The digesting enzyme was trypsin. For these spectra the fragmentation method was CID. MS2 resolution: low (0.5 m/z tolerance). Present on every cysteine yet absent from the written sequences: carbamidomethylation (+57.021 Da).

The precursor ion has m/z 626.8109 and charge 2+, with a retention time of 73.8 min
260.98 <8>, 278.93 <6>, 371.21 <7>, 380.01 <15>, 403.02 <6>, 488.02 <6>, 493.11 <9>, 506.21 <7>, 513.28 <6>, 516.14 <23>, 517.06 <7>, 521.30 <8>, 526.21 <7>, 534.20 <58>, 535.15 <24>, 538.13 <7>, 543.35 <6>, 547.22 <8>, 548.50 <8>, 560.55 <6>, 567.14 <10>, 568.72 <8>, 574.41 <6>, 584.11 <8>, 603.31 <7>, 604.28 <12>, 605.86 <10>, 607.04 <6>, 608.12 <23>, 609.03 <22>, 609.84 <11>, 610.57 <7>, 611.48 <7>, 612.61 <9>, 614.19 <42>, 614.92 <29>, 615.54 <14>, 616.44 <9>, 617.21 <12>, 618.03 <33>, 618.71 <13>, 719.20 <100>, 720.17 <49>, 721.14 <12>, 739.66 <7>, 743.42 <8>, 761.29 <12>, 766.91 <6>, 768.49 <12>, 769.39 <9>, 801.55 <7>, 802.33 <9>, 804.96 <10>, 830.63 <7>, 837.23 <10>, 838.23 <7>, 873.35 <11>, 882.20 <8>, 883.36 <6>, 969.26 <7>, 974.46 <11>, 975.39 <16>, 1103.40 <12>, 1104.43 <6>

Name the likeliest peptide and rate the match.
1. LGISYPELTEM (secure, 99%)

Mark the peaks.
{"y2-H2O": 260.98, "y2": 278.93, "b4": 371.21, "y3": 380.01, "y4": 493.11, "a5": 506.21, "b5-H2O": 516.14, "b5-H2O iso1": 517.06, "b5": 534.20, "b5 iso1": 535.15, "a6": 603.31, "precursor-H2O^2": 618.03, "y6": 719.20, "y6 iso1": 720.17, "b8": 873.35, "y7": 882.20, "y8": 969.26, "b9": 974.46, "b10": 1103.40, "b10 iso1": 1104.43}

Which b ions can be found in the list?
b4, b5, b8, b9 and b10.